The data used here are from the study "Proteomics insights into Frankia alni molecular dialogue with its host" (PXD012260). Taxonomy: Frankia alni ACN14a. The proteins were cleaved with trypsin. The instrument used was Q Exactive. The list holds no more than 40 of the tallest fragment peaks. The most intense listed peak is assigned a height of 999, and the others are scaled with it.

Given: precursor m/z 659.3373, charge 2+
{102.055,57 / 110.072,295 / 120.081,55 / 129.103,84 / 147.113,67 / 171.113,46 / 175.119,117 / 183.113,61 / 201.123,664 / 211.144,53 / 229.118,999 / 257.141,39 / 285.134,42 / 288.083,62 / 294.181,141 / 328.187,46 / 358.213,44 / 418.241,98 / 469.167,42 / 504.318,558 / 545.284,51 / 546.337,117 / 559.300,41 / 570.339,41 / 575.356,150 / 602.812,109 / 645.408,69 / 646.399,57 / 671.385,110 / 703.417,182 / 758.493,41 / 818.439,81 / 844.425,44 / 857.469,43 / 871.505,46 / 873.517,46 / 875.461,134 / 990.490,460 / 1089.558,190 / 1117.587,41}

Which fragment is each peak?
m/z 229.118: b2
m/z 201.123: a2
m/z 504.318: y4
m/z 990.490: y10
m/z 1089.558: y11
m/z 703.417: y7
m/z 575.356: y5
m/z 294.181: y2
m/z 875.461: y9
m/z 129.103: y1-H2O
m/z 818.439: y8
m/z 147.113: y1
m/z 288.083: internal N(+0.98)GD
m/z 646.399: y6
m/z 102.055: immonium E
m/z 120.081: immonium F
m/z 211.144: internal PL
m/z 545.284: y11 2+
m/z 328.187: b3
m/z 358.213: internal PLF

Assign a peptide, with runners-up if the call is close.
VEVN(+0.98)GDGAAPLFK (99%)

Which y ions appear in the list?
y1, y2, y4, y5, y6, y7, y8, y9, y10 and y11.

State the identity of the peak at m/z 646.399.
m/z 646.399 represents y6, namely the last 6 residues (AAPLFK), charge 1+.

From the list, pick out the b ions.
b2 and b3.

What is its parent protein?
Glutathione peroxidase (btuE, Q0RPU4), residues 95 to 107.